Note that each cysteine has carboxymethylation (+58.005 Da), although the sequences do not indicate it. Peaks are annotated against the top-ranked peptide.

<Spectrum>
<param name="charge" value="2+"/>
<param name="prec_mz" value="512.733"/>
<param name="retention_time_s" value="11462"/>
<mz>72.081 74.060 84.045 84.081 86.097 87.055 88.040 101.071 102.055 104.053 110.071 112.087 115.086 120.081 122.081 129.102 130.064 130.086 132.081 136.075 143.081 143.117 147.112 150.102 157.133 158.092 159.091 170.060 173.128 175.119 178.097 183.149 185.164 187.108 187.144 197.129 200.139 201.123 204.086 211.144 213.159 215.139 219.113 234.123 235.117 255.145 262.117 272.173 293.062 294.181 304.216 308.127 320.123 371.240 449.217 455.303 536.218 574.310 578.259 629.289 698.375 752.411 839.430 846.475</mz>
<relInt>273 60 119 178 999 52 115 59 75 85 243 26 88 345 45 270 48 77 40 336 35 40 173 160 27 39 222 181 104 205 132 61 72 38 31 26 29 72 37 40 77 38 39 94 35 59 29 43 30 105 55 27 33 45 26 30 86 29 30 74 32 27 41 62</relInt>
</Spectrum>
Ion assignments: y1 +R at 175.119; y3 +PV at 371.240; b2 +MC at 293.062; y1-17 at 158.092; immonium V at 72.081; immonium D at 88.040; immonium M at 104.053; immonium R-17 at 112.087; immonium F at 120.081
Matches:
1. MCFVDPVR (low)

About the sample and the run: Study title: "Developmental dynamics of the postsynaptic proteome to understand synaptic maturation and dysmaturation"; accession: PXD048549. The study's record names Callithrix jacchus and Mus musculus. Proteins were proteolysed with trypsin. Precursors were fragmented using HCD; instrument: Q Exactive HF-X.